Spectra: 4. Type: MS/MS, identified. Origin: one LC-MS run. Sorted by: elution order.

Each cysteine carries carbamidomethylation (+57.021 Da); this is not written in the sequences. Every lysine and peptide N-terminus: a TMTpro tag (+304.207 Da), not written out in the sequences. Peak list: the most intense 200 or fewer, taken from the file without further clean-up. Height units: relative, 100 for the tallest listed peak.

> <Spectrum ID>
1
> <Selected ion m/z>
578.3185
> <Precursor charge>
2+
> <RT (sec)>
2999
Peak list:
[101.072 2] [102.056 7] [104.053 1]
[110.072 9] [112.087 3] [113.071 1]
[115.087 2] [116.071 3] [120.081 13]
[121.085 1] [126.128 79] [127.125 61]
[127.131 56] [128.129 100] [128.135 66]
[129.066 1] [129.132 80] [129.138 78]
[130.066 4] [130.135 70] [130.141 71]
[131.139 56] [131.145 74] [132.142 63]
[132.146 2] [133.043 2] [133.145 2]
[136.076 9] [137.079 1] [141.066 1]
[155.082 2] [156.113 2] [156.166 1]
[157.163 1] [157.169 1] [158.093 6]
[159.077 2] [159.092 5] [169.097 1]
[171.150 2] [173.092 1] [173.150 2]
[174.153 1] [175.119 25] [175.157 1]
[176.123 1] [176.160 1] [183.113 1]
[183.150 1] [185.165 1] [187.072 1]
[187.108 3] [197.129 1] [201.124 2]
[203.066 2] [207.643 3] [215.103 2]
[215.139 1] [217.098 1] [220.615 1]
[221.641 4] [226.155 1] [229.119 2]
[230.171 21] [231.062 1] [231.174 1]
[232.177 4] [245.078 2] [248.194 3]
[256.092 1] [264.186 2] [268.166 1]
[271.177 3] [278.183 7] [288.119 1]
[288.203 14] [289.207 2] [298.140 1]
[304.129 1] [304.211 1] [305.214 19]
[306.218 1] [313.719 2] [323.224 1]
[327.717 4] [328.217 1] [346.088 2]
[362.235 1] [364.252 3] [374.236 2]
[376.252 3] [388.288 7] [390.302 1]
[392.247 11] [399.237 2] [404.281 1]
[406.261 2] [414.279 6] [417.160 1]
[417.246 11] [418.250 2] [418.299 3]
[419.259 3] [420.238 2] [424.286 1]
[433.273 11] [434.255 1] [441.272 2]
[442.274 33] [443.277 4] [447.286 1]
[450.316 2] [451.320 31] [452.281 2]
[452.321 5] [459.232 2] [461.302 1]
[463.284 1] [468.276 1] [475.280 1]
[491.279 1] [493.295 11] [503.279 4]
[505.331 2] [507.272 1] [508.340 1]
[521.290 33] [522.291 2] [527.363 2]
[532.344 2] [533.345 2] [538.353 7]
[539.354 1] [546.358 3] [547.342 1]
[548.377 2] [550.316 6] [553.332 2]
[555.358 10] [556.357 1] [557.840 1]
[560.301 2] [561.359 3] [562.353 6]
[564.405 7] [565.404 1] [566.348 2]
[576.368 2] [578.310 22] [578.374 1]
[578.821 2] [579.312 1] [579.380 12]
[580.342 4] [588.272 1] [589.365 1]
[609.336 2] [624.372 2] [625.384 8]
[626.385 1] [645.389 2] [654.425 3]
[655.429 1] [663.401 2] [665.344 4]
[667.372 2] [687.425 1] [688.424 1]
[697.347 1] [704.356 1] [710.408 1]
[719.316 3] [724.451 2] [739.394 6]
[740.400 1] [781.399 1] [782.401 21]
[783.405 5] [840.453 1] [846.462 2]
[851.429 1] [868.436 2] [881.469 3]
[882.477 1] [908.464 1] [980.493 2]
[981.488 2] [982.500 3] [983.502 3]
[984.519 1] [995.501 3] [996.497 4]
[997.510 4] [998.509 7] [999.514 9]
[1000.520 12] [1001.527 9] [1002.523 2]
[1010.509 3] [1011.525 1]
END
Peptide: FTADELR (prob. 0.98)
Measured neutral mass: 1154.622 Da
Peak assignments: 102.056 (Imm-E) | 112.087 (Imm-R-NH3) | 120.081 (Imm-F) | 121.085 (Imm-F 13C) | 126.128 (tag reporter) | 127.125 (tag reporter) | 127.131 (tag reporter) | 128.129 (tag reporter) | 128.135 (tag reporter) | 129.132 (tag reporter) | 129.138 (tag reporter) | 130.135 (tag reporter) | 130.141 (tag reporter) | 131.139 (tag reporter) | 131.145 (tag reporter) | 132.142 (tag reporter) | 132.146 (tag reporter) | 133.145 (tag reporter) | 158.093 (y1-NH3) | 175.119 (y1) | 176.123 (y1 13C) | 271.177 (y2-NH3) | 288.203 (y2) | 289.207 (y2 13C) | 305.214 (intact tag) | 306.218 (intact tag 13C) | 399.237 (y3-H2O) | 417.246 (y3) | 418.250 (y3 13C) | 424.286 (a1) | 452.281 (b1) | 553.332 (b2) | 624.372 (b3) | 704.356 (y6) | 739.394 (b4) | 740.400 (b4 13C) | 868.436 (b5)
Apparently also in the isolation window: QFSDVEVSSK/3 at m/z 578.66, with 451.320 (y1) | 538.353 (y2) | 580.342 (b2) | 625.384 (y3) | 667.372 (b3) | 724.451 (y4) | 782.401 (b4) | 881.469 (b5) | 1010.509 (b6)

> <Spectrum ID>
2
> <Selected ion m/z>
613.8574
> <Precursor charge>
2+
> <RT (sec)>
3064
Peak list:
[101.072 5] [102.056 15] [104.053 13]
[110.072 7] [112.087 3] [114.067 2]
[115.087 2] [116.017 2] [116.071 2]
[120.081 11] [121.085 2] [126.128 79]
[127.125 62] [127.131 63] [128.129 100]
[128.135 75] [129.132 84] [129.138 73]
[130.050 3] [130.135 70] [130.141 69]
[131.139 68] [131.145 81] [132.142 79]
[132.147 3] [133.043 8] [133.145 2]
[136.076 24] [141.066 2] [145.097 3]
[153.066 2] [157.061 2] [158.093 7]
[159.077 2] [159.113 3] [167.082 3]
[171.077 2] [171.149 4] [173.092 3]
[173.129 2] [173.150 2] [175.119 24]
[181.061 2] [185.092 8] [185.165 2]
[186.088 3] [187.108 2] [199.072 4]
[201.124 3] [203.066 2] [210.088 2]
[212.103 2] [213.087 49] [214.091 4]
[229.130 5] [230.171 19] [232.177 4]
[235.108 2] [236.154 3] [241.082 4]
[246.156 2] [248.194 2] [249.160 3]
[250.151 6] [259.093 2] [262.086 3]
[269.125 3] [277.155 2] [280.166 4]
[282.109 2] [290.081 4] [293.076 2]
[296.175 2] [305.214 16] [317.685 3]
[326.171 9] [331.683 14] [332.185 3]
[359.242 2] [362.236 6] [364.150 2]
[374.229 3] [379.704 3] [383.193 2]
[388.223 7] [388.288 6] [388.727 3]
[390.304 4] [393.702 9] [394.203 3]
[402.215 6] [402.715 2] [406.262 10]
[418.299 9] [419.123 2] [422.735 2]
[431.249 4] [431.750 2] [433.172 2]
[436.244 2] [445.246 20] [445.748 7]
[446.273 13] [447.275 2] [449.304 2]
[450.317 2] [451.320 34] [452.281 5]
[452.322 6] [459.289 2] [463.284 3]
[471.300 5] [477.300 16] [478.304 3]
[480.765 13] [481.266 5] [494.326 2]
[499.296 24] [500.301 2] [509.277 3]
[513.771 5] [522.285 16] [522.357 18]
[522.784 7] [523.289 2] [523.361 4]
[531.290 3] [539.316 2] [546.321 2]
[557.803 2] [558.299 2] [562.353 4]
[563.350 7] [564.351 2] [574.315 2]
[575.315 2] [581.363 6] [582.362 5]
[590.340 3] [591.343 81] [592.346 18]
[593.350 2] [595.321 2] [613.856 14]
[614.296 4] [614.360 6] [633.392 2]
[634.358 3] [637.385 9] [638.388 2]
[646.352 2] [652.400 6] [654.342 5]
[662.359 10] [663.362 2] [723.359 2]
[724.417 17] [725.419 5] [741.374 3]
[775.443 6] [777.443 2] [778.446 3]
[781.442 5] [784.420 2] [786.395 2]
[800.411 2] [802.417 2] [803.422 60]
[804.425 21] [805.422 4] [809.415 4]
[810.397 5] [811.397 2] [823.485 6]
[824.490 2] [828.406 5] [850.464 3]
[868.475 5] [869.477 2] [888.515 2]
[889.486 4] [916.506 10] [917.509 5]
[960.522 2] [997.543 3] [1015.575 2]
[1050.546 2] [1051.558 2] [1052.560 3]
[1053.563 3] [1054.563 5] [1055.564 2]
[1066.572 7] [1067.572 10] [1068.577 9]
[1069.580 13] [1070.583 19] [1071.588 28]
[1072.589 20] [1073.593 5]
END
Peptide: LYAESLAR (prob. 0.90)
Measured neutral mass: 1225.700 Da
Peak assignments: 102.056 (Imm-E) | 112.087 (Imm-R-NH3) | 126.128 (tag reporter) | 127.125 (tag reporter) | 127.131 (tag reporter) | 128.129 (tag reporter) | 128.135 (tag reporter) | 129.132 (tag reporter) | 129.138 (tag reporter) | 130.135 (tag reporter) | 130.141 (tag reporter) | 131.139 (tag reporter) | 131.145 (tag reporter) | 132.142 (tag reporter) | 132.147 (tag reporter) | 133.145 (tag reporter) | 136.076 (Imm-Y) | 158.093 (y1-NH3) | 175.119 (y1) | 229.130 (y2-NH3) | 246.156 (y2) | 305.214 (intact tag) | 359.242 (y3) | 390.304 (a1) | 418.299 (b1) | 446.273 (y4) | 447.275 (y4 13C) | 563.350 (b2-H2O) | 564.351 (b2-H2O 13C) | 575.315 (y5) | 581.363 (b2) | 613.856 (parent(2+)) | 614.360 (parent(2+) 13C) | 646.352 (y6) | 652.400 (b3) | 781.442 (b4) | 809.415 (y7) | 850.464 (b5-H2O) | 868.475 (b5) | 869.477 (b5 13C)
Apparently also in the isolation window: FSDSSVQSDMK/3 at m/z 613.65, with 451.320 (y1) | 539.316 (b2) | 582.362 (y2) | 654.342 (b3) | 741.374 (b4) | 784.420 (y4) | 828.406 (b5)

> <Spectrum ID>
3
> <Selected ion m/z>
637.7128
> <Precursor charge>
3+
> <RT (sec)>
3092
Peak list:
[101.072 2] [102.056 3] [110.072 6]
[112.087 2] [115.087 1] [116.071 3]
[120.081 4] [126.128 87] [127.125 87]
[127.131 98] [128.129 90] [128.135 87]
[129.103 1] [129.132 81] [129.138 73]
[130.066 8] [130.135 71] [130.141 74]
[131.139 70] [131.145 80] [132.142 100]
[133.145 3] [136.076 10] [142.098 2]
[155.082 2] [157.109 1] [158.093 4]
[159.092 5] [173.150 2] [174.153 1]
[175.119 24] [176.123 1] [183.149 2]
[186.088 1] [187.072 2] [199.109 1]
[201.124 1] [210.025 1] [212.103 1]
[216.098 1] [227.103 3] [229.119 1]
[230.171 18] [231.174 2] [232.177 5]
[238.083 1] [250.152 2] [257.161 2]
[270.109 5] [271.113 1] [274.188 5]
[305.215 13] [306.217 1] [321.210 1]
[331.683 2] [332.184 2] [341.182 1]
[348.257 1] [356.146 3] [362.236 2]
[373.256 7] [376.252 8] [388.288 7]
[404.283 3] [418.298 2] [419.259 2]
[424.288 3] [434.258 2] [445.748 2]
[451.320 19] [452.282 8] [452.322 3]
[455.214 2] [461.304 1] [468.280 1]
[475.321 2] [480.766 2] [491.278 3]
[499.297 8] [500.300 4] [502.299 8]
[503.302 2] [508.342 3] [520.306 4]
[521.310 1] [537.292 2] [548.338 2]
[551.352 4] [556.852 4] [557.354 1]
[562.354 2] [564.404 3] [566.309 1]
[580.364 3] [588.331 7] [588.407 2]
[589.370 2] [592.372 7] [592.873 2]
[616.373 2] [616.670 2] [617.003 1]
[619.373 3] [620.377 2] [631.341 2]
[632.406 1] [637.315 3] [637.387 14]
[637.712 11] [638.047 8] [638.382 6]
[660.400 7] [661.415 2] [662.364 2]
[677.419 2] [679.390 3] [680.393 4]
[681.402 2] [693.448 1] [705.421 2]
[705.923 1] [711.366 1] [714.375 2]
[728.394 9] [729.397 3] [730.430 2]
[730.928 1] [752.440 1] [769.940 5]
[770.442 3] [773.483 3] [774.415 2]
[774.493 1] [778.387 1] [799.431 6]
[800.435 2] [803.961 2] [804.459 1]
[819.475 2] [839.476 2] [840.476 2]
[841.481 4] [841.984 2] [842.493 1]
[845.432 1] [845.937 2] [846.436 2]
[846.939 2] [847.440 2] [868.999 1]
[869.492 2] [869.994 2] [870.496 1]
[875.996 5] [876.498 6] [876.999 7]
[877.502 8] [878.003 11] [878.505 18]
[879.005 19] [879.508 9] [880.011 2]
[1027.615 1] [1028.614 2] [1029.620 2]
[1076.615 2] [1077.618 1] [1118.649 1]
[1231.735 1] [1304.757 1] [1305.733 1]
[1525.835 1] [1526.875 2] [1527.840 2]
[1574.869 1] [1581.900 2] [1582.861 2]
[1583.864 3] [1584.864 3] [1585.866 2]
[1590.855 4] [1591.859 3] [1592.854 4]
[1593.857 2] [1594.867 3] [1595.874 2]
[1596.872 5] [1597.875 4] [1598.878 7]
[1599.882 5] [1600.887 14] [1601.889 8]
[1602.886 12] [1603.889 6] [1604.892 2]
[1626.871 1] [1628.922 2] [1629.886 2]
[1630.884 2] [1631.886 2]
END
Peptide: FVEKAPEEVVR (prob. 0.99)
Measured neutral mass: 1910.117 Da
Peak assignments: 102.056 (Imm-E) | 112.087 (Imm-R-NH3) | 120.081 (Imm-F) | 126.128 (tag reporter) | 127.125 (tag reporter) | 127.131 (tag reporter) | 128.129 (tag reporter) | 128.135 (tag reporter) | 129.132 (tag reporter) | 129.138 (tag reporter) | 130.135 (tag reporter) | 130.141 (tag reporter) | 131.139 (tag reporter) | 131.145 (tag reporter) | 132.142 (tag reporter) | 133.145 (tag reporter) | 157.109 (y1-H2O) | 158.093 (y1-NH3) | 175.119 (y1) | 176.123 (y1 13C) | 257.161 (y2-NH3) | 274.188 (y2) | 305.215 (intact tag) | 306.217 (intact tag 13C) | 356.146 (PEE internal) | 373.256 (y3) | 424.288 (a1) | 452.282 (b1) | 455.214 (PEEV internal) | 502.299 (y4) | 503.302 (y4 13C) | 548.338 (b4-NH3(2+)) | 551.352 (b2) | 556.852 (b4(2+)) | 557.354 (b4(2+) 13C) | 592.372 (b5(2+)) | 592.873 (b5(2+) 13C) | 616.373 (y8(2+)) | 631.341 (y5) | 637.712 (parent(3+)) | 638.047 (parent(3+) 13C) | 638.382 (parent(3+) 13C2) | 680.393 (b3) | 681.402 (b3 13C) | 705.421 (b7(2+)) | 705.923 (b7(2+) 13C) | 711.366 (y6-NH3) | 728.394 (y6) | 729.397 (y6 13C) | 730.430 (y10(2+)) | 730.928 (y10(2+) 13C) | 769.940 (b8(2+)) | 770.442 (b8(2+) 13C) | 799.431 (y7) | 800.435 (y7 13C) | 819.475 (b9(2+)) | 1231.735 (y8)

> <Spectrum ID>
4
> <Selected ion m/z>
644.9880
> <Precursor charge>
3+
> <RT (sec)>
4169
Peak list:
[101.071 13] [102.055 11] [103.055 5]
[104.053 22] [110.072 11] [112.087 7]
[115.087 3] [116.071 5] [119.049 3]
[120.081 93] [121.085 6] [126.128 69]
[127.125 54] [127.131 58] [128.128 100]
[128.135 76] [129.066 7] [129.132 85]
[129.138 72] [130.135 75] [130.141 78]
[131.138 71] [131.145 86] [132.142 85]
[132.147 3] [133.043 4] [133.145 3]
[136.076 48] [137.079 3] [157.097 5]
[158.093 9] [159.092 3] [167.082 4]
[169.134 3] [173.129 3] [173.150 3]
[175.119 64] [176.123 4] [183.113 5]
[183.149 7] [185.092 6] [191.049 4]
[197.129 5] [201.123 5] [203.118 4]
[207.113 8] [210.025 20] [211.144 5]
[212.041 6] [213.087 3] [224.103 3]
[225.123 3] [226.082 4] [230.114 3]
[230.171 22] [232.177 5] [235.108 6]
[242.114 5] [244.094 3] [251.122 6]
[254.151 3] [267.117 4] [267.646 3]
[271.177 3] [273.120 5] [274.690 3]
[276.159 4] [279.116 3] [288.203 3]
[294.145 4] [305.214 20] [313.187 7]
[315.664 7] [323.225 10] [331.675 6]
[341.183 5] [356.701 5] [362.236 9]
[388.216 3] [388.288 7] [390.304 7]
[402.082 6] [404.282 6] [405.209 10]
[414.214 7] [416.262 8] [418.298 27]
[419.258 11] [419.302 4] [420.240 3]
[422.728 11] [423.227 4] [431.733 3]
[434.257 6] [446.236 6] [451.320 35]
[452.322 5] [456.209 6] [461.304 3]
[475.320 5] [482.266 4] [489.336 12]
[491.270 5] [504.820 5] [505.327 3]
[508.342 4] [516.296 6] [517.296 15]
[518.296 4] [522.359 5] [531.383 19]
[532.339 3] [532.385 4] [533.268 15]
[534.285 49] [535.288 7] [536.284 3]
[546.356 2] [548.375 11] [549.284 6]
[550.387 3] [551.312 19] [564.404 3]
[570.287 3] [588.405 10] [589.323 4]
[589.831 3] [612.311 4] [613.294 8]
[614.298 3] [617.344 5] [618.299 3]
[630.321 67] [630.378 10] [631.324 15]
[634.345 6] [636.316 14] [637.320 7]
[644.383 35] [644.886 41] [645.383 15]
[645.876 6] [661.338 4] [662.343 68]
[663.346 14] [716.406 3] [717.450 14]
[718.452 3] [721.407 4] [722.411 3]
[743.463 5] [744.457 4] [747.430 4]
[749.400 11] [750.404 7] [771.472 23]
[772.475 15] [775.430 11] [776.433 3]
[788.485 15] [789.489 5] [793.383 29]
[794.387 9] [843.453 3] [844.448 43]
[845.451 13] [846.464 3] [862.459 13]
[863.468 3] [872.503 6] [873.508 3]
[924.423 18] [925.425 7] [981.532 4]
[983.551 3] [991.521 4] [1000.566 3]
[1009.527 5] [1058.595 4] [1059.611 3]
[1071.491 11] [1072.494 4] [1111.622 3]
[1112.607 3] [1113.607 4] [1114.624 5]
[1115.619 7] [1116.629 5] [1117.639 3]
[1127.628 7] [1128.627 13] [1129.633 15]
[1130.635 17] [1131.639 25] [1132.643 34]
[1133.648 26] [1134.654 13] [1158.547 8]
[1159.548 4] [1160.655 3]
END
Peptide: GGDQLSFMYPSGVDR (prob. 0.99)
Measured neutral mass: 1931.942 Da
Peak assignments: 101.071 (Imm-Q) | 104.053 (Imm-M) | 112.087 (Imm-R-NH3) | 120.081 (Imm-F) | 121.085 (Imm-F 13C) | 126.128 (tag reporter) | 127.125 (tag reporter) | 127.131 (tag reporter) | 128.128 (tag reporter) | 128.135 (tag reporter) | 129.132 (tag reporter) | 129.138 (tag reporter) | 130.135 (tag reporter) | 130.141 (tag reporter) | 131.138 (tag reporter) | 131.145 (tag reporter) | 132.142 (tag reporter) | 132.147 (tag reporter) | 133.145 (tag reporter) | 136.076 (Imm-Y) | 137.079 (Imm-Y 13C) | 157.097 (GV internal) | 158.093 (y1-NH3) | 167.082 (PS-H2O internal) | 173.129 (LS-CO internal) | 175.119 (y1) | 176.123 (y1 13C) | 183.113 (LS-H2O internal) | 185.092 (PS internal) | 201.123 (LS internal) | 207.113 (SF-CO internal) | 224.103 (PSG-H2O internal) | 235.108 (SF internal) | 242.114 (PSG internal) | 244.094 (DQ internal) | 251.122 (FM-CO internal) | 273.120 (y2-NH3) | 279.116 (FM internal) | 305.214 (intact tag) | 315.664 (y6(2+)) | 341.183 (PSGV internal) | 362.236 (b1) | 419.258 (b2) | 446.236 (y4) | 456.209 (PSGVD internal) | 533.268 (y5) | 534.285 (b3) | 535.288 (b3 13C) | 612.311 (y6-H2O) | 613.294 (y6-NH3) | 614.298 (y6-NH3 13C) | 630.321 (y6) | 631.324 (y6 13C) | 634.345 (a4) | 662.343 (b4) | 663.346 (b4 13C) | 747.430 (a5) | 775.430 (b5) | 776.433 (b5 13C) | 793.383 (y7) | 794.387 (y7 13C) | 844.448 (b6-H2O) | 845.451 (b6-H2O 13C) | 862.459 (b6) | 863.468 (b6 13C) | 924.423 (y8) | 925.425 (y8 13C) | 981.532 (a7) | 991.521 (b7-H2O) | 1009.527 (b7) | 1071.491 (y9) | 1072.494 (y9 13C)

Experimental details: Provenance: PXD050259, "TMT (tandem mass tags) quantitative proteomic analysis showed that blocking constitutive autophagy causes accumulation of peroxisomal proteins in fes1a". The sample analysed here came from Arabidopsis thaliana. Sample conditions: material: seedlings; medium: MS solid medium. Enzyme: trypsin. These are HCD spectra acquired on Q Exactive HF.